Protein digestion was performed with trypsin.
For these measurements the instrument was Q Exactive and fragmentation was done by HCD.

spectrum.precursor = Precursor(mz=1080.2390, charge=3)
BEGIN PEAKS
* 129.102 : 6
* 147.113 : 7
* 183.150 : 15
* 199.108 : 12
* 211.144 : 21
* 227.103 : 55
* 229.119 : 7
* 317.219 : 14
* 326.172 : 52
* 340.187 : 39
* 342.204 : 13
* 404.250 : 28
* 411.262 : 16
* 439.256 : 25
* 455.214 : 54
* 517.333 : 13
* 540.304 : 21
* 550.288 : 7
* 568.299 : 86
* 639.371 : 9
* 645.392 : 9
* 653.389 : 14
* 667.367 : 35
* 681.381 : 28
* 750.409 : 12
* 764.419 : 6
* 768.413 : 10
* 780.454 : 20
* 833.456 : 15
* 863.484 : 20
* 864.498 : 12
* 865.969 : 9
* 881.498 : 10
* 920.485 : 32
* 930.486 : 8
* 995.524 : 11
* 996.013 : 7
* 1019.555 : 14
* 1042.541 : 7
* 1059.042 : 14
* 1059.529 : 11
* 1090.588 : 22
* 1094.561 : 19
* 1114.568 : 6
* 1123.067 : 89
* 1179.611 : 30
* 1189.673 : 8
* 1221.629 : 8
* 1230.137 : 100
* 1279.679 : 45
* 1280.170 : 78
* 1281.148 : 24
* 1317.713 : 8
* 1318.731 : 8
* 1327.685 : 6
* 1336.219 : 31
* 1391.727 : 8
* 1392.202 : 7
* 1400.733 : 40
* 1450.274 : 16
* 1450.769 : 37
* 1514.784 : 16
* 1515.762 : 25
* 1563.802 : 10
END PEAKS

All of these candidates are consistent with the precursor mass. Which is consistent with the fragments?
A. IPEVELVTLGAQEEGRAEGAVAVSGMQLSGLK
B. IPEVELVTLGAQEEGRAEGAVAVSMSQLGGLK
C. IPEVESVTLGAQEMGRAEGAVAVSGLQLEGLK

A, namely IPEVELVTLGAQEEGRAEGAVAVSGMQLSGLK. Matches among the b and y ions: 30 for A, 27 for B and 10 for C.

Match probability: 0.99
Ion assignments:
129.10  y1-H2O
147.11  y1
183.15  a2
199.11  int(PE-CO)
211.14  b2
227.10  int(PE)
229.12  int(EV)
317.22  y3
326.17  int(PEV)
340.19  b3
342.20  int(VEL)
404.25  y4
411.26  a4
439.26  b4
455.21  int(PEVE)
517.33  y5
540.30  a5
550.29  b5-H2O
568.30  b5
645.39  y6
653.39  a6
667.37  int(PEVELV)
681.38  b6
750.41  y16-H2O 2+
780.45  b7
833.46  y8
863.48  b8-H2O
865.97  y18 2+
881.50  b8
920.49  y9
930.49  y19 2+
1019.56  y10
1042.54  y31 3+
1059.04  y21 2+
1090.59  y11
1094.56  y22 2+
1114.57  y23-NH3 2+
1123.07  y23 2+
1179.61  y24 2+
1189.67  y12
1221.63  y25-NH3 2+
1230.14  y25 2+
1279.68  y26 2+
1280.17  y26 2+ iso1
1317.71  y14
1327.69  y27-NH3 2+
1336.22  y27 2+
1391.73  y28-H2O 2+
1392.20  y28-NH3 2+
1400.73  y28 2+
1450.27  y29 2+
1450.77  y29 2+ iso1
1514.78  y30 2+